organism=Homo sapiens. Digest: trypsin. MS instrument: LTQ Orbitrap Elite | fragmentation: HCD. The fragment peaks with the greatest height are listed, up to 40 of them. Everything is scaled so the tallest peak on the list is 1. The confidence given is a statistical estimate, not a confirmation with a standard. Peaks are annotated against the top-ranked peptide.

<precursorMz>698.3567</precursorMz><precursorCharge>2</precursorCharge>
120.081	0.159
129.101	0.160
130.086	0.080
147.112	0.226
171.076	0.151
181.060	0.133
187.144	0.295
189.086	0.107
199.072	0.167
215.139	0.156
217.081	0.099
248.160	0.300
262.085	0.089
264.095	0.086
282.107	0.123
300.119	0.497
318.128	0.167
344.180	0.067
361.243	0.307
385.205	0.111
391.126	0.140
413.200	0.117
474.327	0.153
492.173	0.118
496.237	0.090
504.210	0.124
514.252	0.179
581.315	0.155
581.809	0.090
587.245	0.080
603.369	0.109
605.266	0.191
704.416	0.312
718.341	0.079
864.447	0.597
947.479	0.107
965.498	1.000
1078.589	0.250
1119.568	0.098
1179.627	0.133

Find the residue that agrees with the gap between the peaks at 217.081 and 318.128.
Difference 101.047, in line with threonine (T) (residue mass 101.048).

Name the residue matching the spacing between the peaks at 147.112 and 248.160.
The separation is 101.048, consistent with threonine (T) at residue mass 101.048.

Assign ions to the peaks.
147.112 y1+ +K | 248.160 y2+ +T | 361.243 y3+ +L | 474.327 y4+ +I | 603.369 y5+ +E | 704.416 y6+ +T | 864.447 y7+ +C[+57.0215] | 965.498 y8+ +T | 1179.627 y10+ +TL | 217.081 b2+ +ES | 318.128 b3+ +T | 129.101 y1-H2O+ | 130.086 y1-NH3+ | 947.479 y8-H2O+ | 581.315 y10-H2O++ | 199.072 b2-H2O+ | 300.119 b3-H2O+ | 413.200 b4-H2O+ | 514.252 b5-H2O+ | 189.086 a2+ | 187.144 internal-TL-CO | 215.139 internal-TL | 262.085 internal-TC[+57.0215] | 344.180 internal-TEI | 391.126 internal-C[+57.0215]TE | 492.173 internal-TC[+57.0215]TE | 504.210 internal-C[+57.0215]TEI

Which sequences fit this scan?
#1 ESTLTC[+57.0215]TEILTK (prob. 0.99)